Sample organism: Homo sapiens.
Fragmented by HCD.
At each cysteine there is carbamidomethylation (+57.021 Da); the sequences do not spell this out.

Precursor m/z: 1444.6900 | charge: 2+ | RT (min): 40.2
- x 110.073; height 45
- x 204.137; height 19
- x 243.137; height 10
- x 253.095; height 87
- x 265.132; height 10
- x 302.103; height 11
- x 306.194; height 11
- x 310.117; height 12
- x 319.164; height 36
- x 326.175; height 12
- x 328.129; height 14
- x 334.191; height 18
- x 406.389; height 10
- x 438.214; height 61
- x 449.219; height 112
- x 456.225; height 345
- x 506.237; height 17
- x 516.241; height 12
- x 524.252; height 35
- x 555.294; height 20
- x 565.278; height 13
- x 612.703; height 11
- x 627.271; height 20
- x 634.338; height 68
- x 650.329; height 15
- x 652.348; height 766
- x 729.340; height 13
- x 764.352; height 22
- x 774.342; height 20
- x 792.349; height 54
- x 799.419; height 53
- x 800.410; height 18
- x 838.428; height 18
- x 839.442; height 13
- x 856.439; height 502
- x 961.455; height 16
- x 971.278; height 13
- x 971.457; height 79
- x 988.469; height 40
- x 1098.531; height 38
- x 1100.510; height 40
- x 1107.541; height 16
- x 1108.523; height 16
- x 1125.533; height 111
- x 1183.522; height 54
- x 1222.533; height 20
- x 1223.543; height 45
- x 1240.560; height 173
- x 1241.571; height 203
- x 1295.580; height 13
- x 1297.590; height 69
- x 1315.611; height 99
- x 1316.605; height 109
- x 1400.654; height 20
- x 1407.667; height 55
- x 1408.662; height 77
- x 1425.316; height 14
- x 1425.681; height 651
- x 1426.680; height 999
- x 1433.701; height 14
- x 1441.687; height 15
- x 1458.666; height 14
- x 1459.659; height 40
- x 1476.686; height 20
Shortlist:
1. (ac)-FNELDQAGSTLARETLEDGFPVHDGK (good)
Modified residues: acetylation on the N-terminus | Formula: C125H190N34O45 | Calculated mass: 2887.3624 Da | Cleavages seen: 8 of 25 | From protein: Heme oxygenase 2 (HMOX2, P30519) | Observed mass: 2887.365 Da
Annotated peaks:
204.137: y2
319.164: y3
456.225: y4
555.294: y5
652.348: y6
799.419: y7
856.439: y8
1100.510: y10
438.214: y4-H2O
634.338: y6-H2O
838.428: y8-H2O
1425.681: y13-H2O
243.137: EL internal
253.095: HD internal
302.103: EDG internal
310.117: HDG internal
334.191: PVH internal
449.219: PVHD internal
506.237: PVHDG internal
110.073: imm(H)
1426.680: y13-H2O M+1